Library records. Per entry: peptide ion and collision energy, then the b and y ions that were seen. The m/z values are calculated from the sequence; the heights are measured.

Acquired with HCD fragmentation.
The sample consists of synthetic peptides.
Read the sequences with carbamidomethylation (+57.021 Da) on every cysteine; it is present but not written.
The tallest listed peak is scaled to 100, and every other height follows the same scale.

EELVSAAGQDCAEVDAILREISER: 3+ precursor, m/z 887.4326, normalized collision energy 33
175.119;26 (y1) / 259.092;100 (b2) / 372.177;65 (b3)
471.245;9 (b4) / 504.278;9 (y4) / 543.817;19 (y9²⁺)
650.865;7 (y11²⁺) / 715.386;9 (y12²⁺) / 830.920;35 (y14²⁺)
952.463;9 (y16²⁺) / 980.973;81 (y17²⁺) / 1016.492;59 (y18²⁺)
1052.010;34 (y19²⁺) / 1086.627;22 (y9) / 1095.526;77 (y20²⁺)
1145.061;15 (y21²⁺) / 1201.603;9 (y22²⁺)

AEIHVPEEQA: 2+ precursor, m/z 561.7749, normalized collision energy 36
201.087;58 (b2) / 218.114;7 (y2) / 275.653;1 (b5²⁺)
314.171;2 (b3) / 324.179;3 (b6²⁺) / 347.156;1 (y3)
388.701;2 (b7²⁺) / 451.230;87 (b4) / 453.222;1 (b8²⁺)
550.298;100 (b5) / 573.251;4 (y5) / 647.351;5 (b6)
776.394;22 (b7) / 905.436;7 (b8) / 922.463;2 (y8)

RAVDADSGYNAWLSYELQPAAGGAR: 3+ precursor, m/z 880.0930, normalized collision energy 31
175.119;10 (y1) / 300.167;7 (y7²⁺) / 303.178;3 (y3)
360.199;11 (y4) / 431.236;6 (y5) / 442.241;6 (b4)
502.273;3 (y6) / 525.236;5 (b10²⁺) / 560.755;24 (b11²⁺)
599.326;100 (y7) / 628.305;12 (b6) / 653.794;9 (b12²⁺)
715.337;3 (b7) / 727.385;27 (y8) / 772.358;11 (b8)
835.384;3 (b15²⁺) / 840.469;29 (y9) / 935.422;11 (b9)
969.511;16 (y10) / 1049.465;9 (b10) / 1120.502;44 (b11)
1132.575;14 (y11) / 1219.607;32 (y12) / 1306.581;13 (b12)
1332.691;14 (y13) / 1419.665;9 (b13)

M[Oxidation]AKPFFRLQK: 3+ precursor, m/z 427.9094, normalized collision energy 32
147.113;16 (y1) / 219.080;7 (b2) / 275.171;1 (y2)
346.216;1 (y5²⁺) / 347.175;2 (b3) / 388.255;2 (y3)
419.750;6 (y6²⁺) / 447.736;6 (b7²⁺) / 468.277;100 (y7²⁺)
504.278;2 (b8²⁺) / 532.324;11 (y8²⁺) / 544.357;5 (y4)
567.843;2 (y9²⁺) / 568.308;3 (b9²⁺) / 591.296;1 (b5)
691.425;20 (y5) / 738.364;1 (b6) / 838.493;20 (y6)
935.546;23 (y7) / 1007.549;1 (b8)

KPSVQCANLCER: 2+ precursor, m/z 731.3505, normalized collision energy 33
175.119;24 (y1) / 226.155;60 (b2) / 304.162;8 (y2)
313.187;8 (b3) / 412.255;9 (b4) / 464.192;23 (y3)
540.314;9 (b5) / 577.276;11 (y4) / 667.303;100 (y11²⁺)
691.319;30 (y5) / 762.356;35 (y6) / 922.387;64 (y7)
1050.446;97 (y8) / 1149.514;49 (y9) / 1236.546;95 (y10)
1287.582;7 (b11) / 1333.599;100 (y11)

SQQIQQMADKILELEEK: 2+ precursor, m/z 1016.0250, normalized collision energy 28
147.113;7 (y1) / 216.098;43 (b2) / 276.155;44 (y2)
344.156;100 (b3) / 405.198;36 (y3) / 457.241;41 (b4)
518.282;43 (y4) / 585.299;15 (b5) / 647.325;44 (y5)
713.358;10 (b6) / 757.388;8 (b13²⁺) / 760.409;24 (y6)
873.493;23 (y7) / 908.480;57 (y15²⁺) / 942.972;13 (b16²⁺)
1001.588;45 (y8) / 1030.462;14 (b9) / 1187.652;42 (y10)
1271.641;24 (b11) / 1318.692;40 (y11) / 1384.725;14 (b12)
1446.751;27 (y12) / 1513.768;25 (b13) / 1574.809;23 (y13)

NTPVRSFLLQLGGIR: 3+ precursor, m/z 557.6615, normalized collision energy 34
175.119;7 (y1) / 201.627;1 (y4²⁺) / 216.098;11 (b2)
258.169;1 (y5²⁺) / 288.203;1 (y2) / 322.198;1 (y6²⁺)
345.224;3 (y3) / 401.714;1 (b7²⁺) / 402.246;34 (y4)
458.256;1 (b8²⁺) / 514.798;1 (b9²⁺) / 515.330;30 (y5)
568.320;1 (b5) / 630.383;2 (y11²⁺) / 643.389;22 (y6)
679.917;2 (y12²⁺) / 728.443;100 (y13²⁺) / 748.933;1 (b14²⁺)
756.473;8 (y7) / 778.967;2 (y14²⁺) / 802.421;4 (b7)
869.557;1 (y8) / 915.505;7 (b8) / 1016.625;1 (y9)
1028.589;4 (b9) / 1103.657;1 (y10) / 1156.647;2 (b10)

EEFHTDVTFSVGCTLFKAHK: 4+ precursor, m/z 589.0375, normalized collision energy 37
147.113;66 (y1) / 259.092;9 (b2) / 284.172;42 (y2)
355.209;48 (y3) / 422.756;9 (y7²⁺) / 483.304;33 (y4)
502.771;25 (y8²⁺) / 531.282;100 (y9²⁺) / 532.285;28 (y14³⁺)
543.220;19 (b4) / 580.816;48 (y10²⁺) / 624.332;72 (y11²⁺)
630.372;67 (y5) / 644.267;9 (b5) / 697.866;25 (y12²⁺)
743.456;42 (y6) / 759.294;54 (b6) / 858.363;39 (b7)
959.411;9 (b8) / 1004.535;15 (y8) / 1061.556;61 (y9)

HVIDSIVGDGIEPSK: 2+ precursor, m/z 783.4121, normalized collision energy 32
147.113;8 (y1) / 234.145;12 (y2) / 237.135;100 (b2)
331.198;75 (y3) / 350.219;16 (b3) / 382.719;1 (b7²⁺)
411.229;3 (b8²⁺) / 460.240;14 (y4) / 465.246;14 (b4)
497.254;1 (b10²⁺) / 552.278;9 (b5) / 573.324;3 (y5)
630.346;32 (y6) / 665.348;13 (y13²⁺) / 665.362;13 (b6)
745.373;5 (y7) / 764.430;14 (b7) / 802.394;26 (y8)
821.452;3 (b8) / 901.463;24 (y9) / 936.479;9 (b9)
993.500;11 (b10) / 1014.547;8 (y10) / 1101.579;21 (y11)
1106.584;8 (b11) / 1216.606;25 (y12) / 1235.627;16 (b12)
1329.690;76 (y13) / 1428.758;14 (y14)

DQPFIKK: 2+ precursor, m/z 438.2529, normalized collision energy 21
147.113;11 (y1) / 244.093;58 (b2) / 275.208;5 (y2)
316.710;4 (y5²⁺) / 380.739;13 (y6²⁺) / 632.413;100 (y5)

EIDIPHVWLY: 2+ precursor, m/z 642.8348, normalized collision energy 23
182.081;100 (y1) / 295.165;36 (y2) / 552.298;66 (b9²⁺)
814.425;73 (y6) / 1042.536;34 (y8) / 1103.588;26 (b9)

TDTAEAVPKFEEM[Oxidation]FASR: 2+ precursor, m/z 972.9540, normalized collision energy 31
175.119;5 (y1) / 217.082;13 (b2) / 262.151;3 (y2)
318.130;20 (b3) / 333.188;3 (y3) / 389.167;14 (b4)
480.257;4 (y4) / 518.209;24 (b5) / 580.774;3 (y9²⁺)
589.246;56 (b6) / 627.292;5 (y5) / 629.300;27 (y10²⁺)
678.834;4 (y11²⁺) / 688.315;13 (b7) / 714.353;6 (y12²⁺)
756.334;5 (y6) / 778.874;2 (y13²⁺) / 814.393;1 (y14²⁺)
864.917;5 (y15²⁺) / 885.377;5 (y7) / 1032.446;11 (y8)
1060.531;1 (b10) / 1160.541;4 (y9) / 1189.573;1 (b11)
1257.593;100 (y10) / 1318.616;1 (b12) / 1356.662;8 (y11)
1427.699;7 (y12) / 1556.741;3 (y13) / 1627.778;1 (y14)

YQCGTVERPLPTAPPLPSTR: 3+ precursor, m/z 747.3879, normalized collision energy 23
175.119;2 (y1) / 182.103;2 (y3²⁺) / 292.129;70 (b2)
335.698;1 (y6²⁺) / 384.224;67 (y7²⁺) / 419.743;3 (y8²⁺)
452.160;16 (b3) / 460.251;3 (y4) / 497.724;4 (b8²⁺)
509.181;2 (b4) / 518.793;21 (y10²⁺) / 546.251;1 (b9²⁺)
602.793;15 (b10²⁺) / 610.229;2 (b5) / 623.861;1 (y12²⁺)
651.319;2 (b11²⁺) / 670.388;12 (y6) / 701.843;3 (b12²⁺)
701.912;4 (y13²⁺) / 709.297;2 (b6) / 737.361;25 (b13²⁺)
766.433;9 (y14²⁺) / 767.441;45 (y7) / 785.888;3 (b14²⁺)
815.967;11 (y15²⁺) / 838.478;4 (y8) / 866.491;7 (y16²⁺)
890.956;1 (b16²⁺) / 895.002;33 (y17²⁺) / 939.526;2 (y9)
975.017;100 (y18²⁺) / 994.441;2 (b8) / 1036.579;8 (y10)
1039.047;1 (y19²⁺) / 1204.578;7 (b10) / 1473.715;8 (b13)